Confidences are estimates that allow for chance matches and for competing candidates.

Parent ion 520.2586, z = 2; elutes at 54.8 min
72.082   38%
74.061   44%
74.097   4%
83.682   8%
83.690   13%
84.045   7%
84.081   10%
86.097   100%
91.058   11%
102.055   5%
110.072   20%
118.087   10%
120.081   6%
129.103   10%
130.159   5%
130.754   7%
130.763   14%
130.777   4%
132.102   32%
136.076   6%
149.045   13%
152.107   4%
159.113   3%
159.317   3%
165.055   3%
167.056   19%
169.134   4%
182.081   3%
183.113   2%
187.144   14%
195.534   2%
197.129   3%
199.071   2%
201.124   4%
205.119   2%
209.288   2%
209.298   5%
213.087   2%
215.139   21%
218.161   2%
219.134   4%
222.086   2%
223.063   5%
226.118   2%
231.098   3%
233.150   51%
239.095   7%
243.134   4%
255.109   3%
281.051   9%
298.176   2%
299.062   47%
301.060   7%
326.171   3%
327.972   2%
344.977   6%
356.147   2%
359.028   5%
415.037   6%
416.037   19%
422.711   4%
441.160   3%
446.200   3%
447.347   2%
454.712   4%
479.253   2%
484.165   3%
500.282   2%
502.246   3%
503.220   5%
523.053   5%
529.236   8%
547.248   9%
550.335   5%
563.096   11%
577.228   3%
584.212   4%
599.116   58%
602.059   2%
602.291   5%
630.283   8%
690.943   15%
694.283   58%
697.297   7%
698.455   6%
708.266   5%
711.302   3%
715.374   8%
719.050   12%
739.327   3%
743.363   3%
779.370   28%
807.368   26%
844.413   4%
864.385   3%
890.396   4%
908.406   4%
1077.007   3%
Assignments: 74.061 -> imm T; 86.097 -> imm L/I; 132.102 -> y_1; 215.139 -> y_2-18; 233.150 -> y_2; 255.109 -> b_2-17; 446.200 -> b_4; 454.712 -> b_8^2; 529.236 -> b_5-18; 547.248 -> b_5; 630.283 -> b_6-64; 694.283 -> b_6; 779.370 -> a_7; 807.368 -> b_7; 844.413 -> b_8-64
Peptide: DRSSTM[+15.9949]LTL
Confidence in the match: very strong, 99%
Alternative assignments: none
PTMs: oxidation on M6
Formula: C41H74N12O17S
Monoisotopic mass: 1038.5016 Da
Explained intensity: 40%
Bonds covered: 5 of 8
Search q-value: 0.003
Protein match: Inactive histone-lysine N-methyltransferase 2E (KMT2E, Q8IZD2)
Position in protein: 971-979
Protein's organism: Homo sapiens

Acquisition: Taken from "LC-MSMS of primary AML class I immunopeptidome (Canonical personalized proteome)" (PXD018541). Species sampled: Homo sapiens. About 98 million thawed leukemic blasts were snap-frozen. MHC class I peptides were immunopurified and analysed by label-free LC-MS/MS on a Q Exactive HF, mostly in two technical replicates per sample. Sample conditions: material: leukemic blasts; clinical group: acute myeloid leukemia; extract: MHC class I peptides. Protease treatment was omitted before the peptides were measured. Instrument | Q Exactive HF.